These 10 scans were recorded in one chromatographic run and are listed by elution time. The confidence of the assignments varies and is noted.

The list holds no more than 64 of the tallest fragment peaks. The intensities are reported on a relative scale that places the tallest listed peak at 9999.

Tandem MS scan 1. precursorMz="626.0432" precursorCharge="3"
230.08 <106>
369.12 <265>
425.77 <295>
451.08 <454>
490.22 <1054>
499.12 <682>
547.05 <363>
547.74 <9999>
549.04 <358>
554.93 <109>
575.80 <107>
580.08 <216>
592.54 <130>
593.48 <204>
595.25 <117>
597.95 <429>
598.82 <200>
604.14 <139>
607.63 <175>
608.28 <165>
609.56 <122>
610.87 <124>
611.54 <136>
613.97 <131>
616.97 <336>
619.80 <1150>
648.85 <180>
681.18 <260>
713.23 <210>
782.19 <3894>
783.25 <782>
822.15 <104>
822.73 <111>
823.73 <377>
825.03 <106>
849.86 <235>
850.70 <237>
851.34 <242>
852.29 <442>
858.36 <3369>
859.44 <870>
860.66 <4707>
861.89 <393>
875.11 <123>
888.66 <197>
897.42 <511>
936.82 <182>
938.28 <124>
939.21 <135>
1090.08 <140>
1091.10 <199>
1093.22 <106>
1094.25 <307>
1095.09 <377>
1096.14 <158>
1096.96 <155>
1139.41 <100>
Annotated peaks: b4++ = 547.74, y4 = 782.19, parent-H2O+++ = 619.80, b3++ = 490.22, y4 13C = 783.25, y5 = 897.42, y1 = 451.08, b2++ = 425.77, b1++ = 369.12, y3 = 681.18, y2 = 580.08, b7++ = 713.23
Leading candidate: [+304.2071]-K[+304.2071]LEN[+0.9840]TTEK[+304.2071] - confident, 98%
Protein's organism: Bacillus phage
Residues the ladder does not order: none

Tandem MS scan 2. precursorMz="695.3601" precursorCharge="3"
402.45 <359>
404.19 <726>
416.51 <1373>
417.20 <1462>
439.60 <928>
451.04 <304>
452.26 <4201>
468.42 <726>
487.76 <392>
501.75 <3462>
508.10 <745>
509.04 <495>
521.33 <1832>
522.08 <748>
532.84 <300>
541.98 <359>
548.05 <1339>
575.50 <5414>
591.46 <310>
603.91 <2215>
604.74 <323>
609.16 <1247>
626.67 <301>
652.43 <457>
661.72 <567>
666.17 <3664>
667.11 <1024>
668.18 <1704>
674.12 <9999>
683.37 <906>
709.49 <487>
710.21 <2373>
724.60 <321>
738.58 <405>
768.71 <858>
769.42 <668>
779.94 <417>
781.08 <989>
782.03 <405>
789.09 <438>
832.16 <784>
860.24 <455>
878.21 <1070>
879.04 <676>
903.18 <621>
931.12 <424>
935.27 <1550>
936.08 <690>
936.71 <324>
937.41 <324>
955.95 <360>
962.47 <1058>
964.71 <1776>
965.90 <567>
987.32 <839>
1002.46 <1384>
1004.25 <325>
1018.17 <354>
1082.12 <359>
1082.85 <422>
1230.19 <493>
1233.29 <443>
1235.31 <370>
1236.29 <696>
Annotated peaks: b8++ = 575.50, b6++ = 452.26, y4 = 666.17, b7++ = 501.75, b11++ = 710.21, b9++ = 603.91, y7 = 935.27, b7 = 1002.46, b5++ = 416.51, b3 = 548.05, y3 = 609.16, y6 = 878.21, y4 13C = 667.11, y5 = 781.08, y6++ = 439.60, y12++ = 768.71, b5 = 832.16, y2 = 508.10, y7 13C = 936.08, y6 13C = 879.04, b6 = 903.18, y6-H2O = 860.24, y5 13C = 782.03, y1 = 451.04, y10++ = 626.67
Leading candidate: [+304.2071]-GGEFHAVM[+15.9949]GPN[+0.9840]GTGK[+304.2071] - confident, 98%
Residues the ladder does not order: G1-E3, F4-H5

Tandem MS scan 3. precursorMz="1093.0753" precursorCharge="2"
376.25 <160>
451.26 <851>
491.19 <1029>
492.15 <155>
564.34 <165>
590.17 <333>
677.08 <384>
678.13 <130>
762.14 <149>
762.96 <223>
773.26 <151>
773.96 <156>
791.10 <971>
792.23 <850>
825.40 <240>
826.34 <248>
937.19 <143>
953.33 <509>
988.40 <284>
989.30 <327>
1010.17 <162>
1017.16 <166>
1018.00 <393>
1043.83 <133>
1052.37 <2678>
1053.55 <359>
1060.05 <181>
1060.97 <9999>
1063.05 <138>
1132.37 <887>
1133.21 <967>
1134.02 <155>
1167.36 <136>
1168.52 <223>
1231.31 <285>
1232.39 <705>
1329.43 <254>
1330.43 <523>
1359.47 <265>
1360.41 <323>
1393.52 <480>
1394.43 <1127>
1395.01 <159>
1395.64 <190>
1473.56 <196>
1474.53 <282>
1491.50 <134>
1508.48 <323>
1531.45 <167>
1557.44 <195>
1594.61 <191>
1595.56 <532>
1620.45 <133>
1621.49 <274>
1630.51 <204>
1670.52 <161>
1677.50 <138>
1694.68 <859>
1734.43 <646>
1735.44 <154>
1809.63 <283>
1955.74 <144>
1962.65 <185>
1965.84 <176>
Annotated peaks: y6 = 1052.37, b2 = 491.19, b5 = 791.10, b8 = 1132.37, y1 = 451.26, y5 = 953.33, y9 = 1393.52, b4 = 677.08, y6 13C = 1053.55, b3 = 590.17, a7 = 989.30, b9 = 1231.31, b10 = 1359.47, y4 = 825.40, b11 = 1473.56, b2 13C = 492.15, b4 13C = 678.13
Leading candidate: [+304.2071]-ADVSNPEDVQNM[+15.9949]IK[+304.2071] at M+1 - fairly confident, 95%
Residues the ladder does not order: A1-D2, P6-D8, M12-I13

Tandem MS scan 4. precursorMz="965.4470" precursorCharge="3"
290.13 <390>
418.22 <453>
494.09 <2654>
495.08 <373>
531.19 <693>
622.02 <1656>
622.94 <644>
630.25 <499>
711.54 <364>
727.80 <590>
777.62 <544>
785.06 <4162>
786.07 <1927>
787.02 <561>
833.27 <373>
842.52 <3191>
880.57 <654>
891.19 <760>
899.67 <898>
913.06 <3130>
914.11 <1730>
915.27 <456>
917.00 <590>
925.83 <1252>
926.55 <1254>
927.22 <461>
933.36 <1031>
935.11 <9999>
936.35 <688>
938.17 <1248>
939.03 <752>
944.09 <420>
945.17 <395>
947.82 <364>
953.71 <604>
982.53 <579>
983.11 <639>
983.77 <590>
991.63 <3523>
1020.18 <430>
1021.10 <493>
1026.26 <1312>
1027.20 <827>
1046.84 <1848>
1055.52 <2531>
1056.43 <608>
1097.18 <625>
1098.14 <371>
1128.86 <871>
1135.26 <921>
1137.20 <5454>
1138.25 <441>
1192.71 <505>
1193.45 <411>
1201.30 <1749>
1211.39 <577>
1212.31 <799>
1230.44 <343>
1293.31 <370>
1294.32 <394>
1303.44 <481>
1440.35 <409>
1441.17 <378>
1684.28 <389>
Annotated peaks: b14++ = 935.11, b17++ = 1137.20, y6 = 785.06, b15++ = 991.63, b12++ = 842.52, y7 = 913.06, y4 = 494.09, b16++ = 1055.52, y6 13C = 786.07, b16-H2O++ or b16-NH3++ = 1046.84, b18++ = 1201.30, y7 13C = 914.11, y5 = 622.02, y8 = 1026.26, b14-H2O++ = 925.83, b13++ = 899.67, y8 13C = 1027.20, b2 = 531.19, y5 13C = 622.94, y9 = 1097.18, y12++ = 727.80, y10 = 1211.39, b11++ = 777.62, b3 = 630.25, b1 = 418.22, y10-H2O = 1193.45, b10 = 1440.35, y2 = 290.13, b10 13C = 1441.17, y4 13C = 495.08, b12-H2O++ = 833.27, y9 13C = 1098.14
Leading candidate: [+304.2071]-ILVM[+31.9898]NEDGTMNENALQYQGM[+15.9949]DR - tentative, 55%; [+304.2071]-ILVMNEDGTM[+31.9898]NENALQYQGM[+15.9949]DR - doubtful, 30%; anything else - doubtful, 15%

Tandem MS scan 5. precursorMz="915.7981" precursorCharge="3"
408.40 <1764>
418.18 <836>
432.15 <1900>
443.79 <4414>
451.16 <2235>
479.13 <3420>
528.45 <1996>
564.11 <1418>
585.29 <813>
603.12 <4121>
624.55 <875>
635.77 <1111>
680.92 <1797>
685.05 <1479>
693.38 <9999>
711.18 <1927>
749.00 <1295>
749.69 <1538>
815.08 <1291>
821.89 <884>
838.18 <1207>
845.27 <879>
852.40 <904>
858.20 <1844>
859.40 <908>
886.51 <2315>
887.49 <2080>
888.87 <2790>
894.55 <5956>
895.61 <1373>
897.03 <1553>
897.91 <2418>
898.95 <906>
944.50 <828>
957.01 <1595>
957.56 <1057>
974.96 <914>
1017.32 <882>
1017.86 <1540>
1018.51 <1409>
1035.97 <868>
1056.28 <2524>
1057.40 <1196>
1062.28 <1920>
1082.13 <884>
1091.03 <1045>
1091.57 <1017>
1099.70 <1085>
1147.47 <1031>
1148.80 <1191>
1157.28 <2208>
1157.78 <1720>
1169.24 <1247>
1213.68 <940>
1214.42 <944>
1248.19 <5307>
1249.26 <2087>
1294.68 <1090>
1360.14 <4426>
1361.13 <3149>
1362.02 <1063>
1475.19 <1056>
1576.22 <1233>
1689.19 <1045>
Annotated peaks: b11++ = 693.38, y16++ = 894.55, y11 = 1248.19, b6++ = 443.79, b3 = 603.12, b7++ = 479.13, b8 = 1056.28, b19++ = 1157.28, y11 13C = 1249.26, y9 = 1062.28, y4 = 432.15, b12++ = 749.69, b5 = 815.08, y7 = 838.18, b8 13C = 1057.40, b18++ = 1099.70, b18-H2O++ = 1091.03, b20++ = 1214.42, y8 = 974.96, y15++ = 845.27, y11++ = 624.55, b17++ = 1035.97, b1 = 418.18, b9++ or b3-H2O = 585.29
Leading candidate: [+304.2071]-LANPDAAVITNIGESHM[+31.9898]QDLGSR - fairly confident, 90%
Residues the ladder does not order: A2-N3, P4-D5, I9-N11, G13-E14, G21-R23

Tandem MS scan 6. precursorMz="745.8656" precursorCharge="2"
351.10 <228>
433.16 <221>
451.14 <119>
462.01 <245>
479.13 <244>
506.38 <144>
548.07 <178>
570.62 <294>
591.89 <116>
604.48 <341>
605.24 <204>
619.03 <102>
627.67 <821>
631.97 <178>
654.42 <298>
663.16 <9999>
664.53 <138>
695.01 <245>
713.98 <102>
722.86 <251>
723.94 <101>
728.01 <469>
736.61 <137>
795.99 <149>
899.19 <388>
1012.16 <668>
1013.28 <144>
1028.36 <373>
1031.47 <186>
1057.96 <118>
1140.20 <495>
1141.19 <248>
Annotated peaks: b8++ = 627.67, b6 = 1012.16, b7 = 1140.20, b5 = 899.19, b7 13C = 1141.19, b3 = 695.01, y4-NH3 = 462.01, y4 = 479.13, y3 = 351.10, b1 = 433.16, b6 13C = 1013.28
Leading candidate: [+304.2071]-QDFGM[+15.9949]IQNAF - fairly confident, 90%
Residues the ladder does not order: D2-F3, G4-M5, A9-F10

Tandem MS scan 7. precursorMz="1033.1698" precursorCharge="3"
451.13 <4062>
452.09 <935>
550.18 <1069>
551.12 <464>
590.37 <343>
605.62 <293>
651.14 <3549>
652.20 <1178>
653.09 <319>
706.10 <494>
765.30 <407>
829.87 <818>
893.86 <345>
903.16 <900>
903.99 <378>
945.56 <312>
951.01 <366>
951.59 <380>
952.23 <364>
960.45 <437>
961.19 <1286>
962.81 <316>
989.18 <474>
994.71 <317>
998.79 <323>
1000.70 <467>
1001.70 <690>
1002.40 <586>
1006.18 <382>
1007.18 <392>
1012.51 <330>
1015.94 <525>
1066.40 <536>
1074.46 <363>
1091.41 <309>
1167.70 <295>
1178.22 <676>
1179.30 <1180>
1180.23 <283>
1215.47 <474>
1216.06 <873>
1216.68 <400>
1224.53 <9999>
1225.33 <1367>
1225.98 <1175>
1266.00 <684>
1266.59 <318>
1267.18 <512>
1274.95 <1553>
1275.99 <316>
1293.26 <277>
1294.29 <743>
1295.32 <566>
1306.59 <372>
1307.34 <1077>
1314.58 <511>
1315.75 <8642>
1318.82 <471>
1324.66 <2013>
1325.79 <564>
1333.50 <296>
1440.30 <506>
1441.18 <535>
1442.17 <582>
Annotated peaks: b18++ = 1224.53, y1 = 451.13, y3 = 651.14, b19++ = 1274.95, y3 13C = 652.20, y2 = 550.18, y1 13C = 452.09, y13++ = 903.16, y12++ = 829.87, y2 13C = 551.12, y14++ = 960.45
Leading candidate: [+304.2071]-EQNFQNLDFGM[+31.9898]NNSEDNITVK[+304.2071] - doubtful, 30%; anything else - leaning, 70%

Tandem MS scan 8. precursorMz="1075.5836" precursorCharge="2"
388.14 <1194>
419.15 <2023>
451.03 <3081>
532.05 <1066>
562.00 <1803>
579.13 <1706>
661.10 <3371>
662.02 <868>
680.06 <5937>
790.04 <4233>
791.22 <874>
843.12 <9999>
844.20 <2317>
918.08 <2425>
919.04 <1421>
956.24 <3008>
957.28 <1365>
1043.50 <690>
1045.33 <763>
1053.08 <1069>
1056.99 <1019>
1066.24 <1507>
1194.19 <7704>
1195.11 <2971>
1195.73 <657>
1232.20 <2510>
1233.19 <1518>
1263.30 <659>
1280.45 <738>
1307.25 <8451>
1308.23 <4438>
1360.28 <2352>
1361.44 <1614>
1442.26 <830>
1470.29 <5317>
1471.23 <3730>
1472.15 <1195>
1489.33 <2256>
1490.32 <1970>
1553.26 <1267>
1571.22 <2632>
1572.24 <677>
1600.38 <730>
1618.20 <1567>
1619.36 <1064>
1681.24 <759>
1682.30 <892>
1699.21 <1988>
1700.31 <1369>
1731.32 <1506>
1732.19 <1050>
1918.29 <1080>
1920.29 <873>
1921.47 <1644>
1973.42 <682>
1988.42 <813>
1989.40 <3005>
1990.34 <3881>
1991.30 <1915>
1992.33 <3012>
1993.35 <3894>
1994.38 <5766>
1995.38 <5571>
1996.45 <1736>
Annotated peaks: y4 = 843.12, b8 = 1307.25, b7 = 1194.19, y3 = 680.06, b9 = 1470.29, b8 13C = 1308.23, b4 = 790.04, b9 13C = 1471.23, b3 = 661.10, y1 = 451.03, y5 = 956.24, b7 13C = 1195.11, y7 = 1232.20, b5 = 918.08, y8 = 1360.28, y4 13C = 844.20, y9 = 1489.33, y9 13C = 1490.32, y2-NH3 = 562.00, y2 = 579.13, y8 13C = 1361.44, y7 13C = 1233.19, parent-H2O++ = 1066.24, b5 13C = 919.04, y5 13C = 957.28, b2 = 532.05, b4 13C = 791.22, b3 13C = 662.02, y10-H2O = 1600.38
Leading candidate: [+304.2071]-NLEEQFEIYTQK[+304.2071] - confident, 99%
Residues the ladder does not order: N1-L2, F6-E7

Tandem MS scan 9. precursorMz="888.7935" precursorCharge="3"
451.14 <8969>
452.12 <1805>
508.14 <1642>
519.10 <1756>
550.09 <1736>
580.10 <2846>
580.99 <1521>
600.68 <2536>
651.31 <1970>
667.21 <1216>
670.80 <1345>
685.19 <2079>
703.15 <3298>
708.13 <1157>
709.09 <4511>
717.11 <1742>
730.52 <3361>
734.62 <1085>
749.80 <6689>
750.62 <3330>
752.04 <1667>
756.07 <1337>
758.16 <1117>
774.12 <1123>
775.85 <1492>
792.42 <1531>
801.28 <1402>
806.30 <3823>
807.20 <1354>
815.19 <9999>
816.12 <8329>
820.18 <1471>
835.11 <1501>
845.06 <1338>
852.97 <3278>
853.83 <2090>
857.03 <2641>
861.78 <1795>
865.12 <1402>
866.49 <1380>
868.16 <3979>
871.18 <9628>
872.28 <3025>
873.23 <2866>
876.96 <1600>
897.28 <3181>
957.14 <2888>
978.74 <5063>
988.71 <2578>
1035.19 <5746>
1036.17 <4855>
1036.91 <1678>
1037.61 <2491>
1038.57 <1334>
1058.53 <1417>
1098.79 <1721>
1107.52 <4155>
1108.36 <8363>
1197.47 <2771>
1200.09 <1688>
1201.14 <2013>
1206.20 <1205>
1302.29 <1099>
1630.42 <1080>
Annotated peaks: b13++ = 815.19, y1 = 451.14, b12-H2O++ = 749.80, y5 = 1035.19, b15++ = 978.74, y3 = 709.09, b17++ = 1107.52, b13-H2O++ = 806.30, b11++ = 730.52, b14++ = 897.28, y4 = 872.28, y2 = 580.10, y15++ = 1037.61, b9++ = 651.31, y1 13C = 452.12, b7++ = 519.10, b5-H2O = 801.28, b10-H2O++ = 670.80
Leading candidate: [+304.2071]-TQGIDAFYTGTGIYYEEK[+304.2071] - fairly confident, 90%
Protein's organism: Bacillus phage
Residues the ladder does not order: T1-G3, I4-F7, Y8-T9, G10-T11, G12-I13

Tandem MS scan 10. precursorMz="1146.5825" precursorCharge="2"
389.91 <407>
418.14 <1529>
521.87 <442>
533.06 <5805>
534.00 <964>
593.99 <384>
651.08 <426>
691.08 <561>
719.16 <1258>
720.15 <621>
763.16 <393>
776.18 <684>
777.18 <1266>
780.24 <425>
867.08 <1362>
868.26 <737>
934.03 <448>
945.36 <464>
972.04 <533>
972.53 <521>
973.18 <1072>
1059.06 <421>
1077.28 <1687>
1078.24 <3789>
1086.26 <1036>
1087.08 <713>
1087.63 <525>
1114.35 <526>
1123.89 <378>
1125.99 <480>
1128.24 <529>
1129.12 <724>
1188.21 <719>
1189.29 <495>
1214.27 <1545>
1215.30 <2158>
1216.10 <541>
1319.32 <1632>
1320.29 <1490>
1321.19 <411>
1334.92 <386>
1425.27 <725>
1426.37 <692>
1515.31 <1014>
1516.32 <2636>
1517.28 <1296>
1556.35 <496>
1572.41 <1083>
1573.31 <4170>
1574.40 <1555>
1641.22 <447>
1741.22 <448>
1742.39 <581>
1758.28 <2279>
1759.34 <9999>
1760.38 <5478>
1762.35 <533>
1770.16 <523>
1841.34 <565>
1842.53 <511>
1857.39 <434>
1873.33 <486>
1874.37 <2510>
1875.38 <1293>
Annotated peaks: b2 = 533.06, y9 = 1077.28, y11 = 1319.32, b8 = 1214.27, b1 = 418.14, y11 13C = 1320.29, y7 = 867.08, b3 = 719.16, y14 = 1572.41, b7 = 1086.26, y13 = 1515.31, b2 13C = 534.00, y7 13C = 868.26, y10-NH3 = 1188.21, b7 13C = 1087.08, b4 = 776.18, b3 13C = 720.15, a3 = 691.08, y10-NH3 13C = 1189.29, y4 = 521.87, y5 = 651.08, y6 = 780.24, a1 = 389.91, y6-NH3 = 763.16
Leading candidate: [+304.2071]-IDWGPVNQPISEEAFER at M+1 - confident, 99%
Residues the ladder does not order: P5-V6, P9-I10, A14-R17

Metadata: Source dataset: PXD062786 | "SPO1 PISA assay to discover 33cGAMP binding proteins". Organism(s): Bacillus phage SPO1. The study asks which proteins in Bacillus phage SPO1-infected cell lysate bind the bacterial immune signal 3′3′-cGAMP, as part of discovering the anti-CBASS protein Acb4. Lysates were incubated with buffer, 3′3′-cGAMP or 3′3′-cGG, heated across a temperature gradient, and the soluble proteins were compared by TMT-multiplexed proteome integral solubility alteration (PISA) proteomics. Infected lysate plus ligand (200 µM) heated 48–58 °C; soluble fraction reduced, alkylated, precipitated, trypsin/LysC digested, TMTpro 16-plex labelled, pooled, high-pH fractionated (6); Orbitrap Eclipse with FAIMS, 180-min nanoLC, SPS-MS3 quantification. Proteins were subjected to digestion with trypsin. Setup: Orbitrap Eclipse, CID. Fragment tolerance: 0.5 m/z.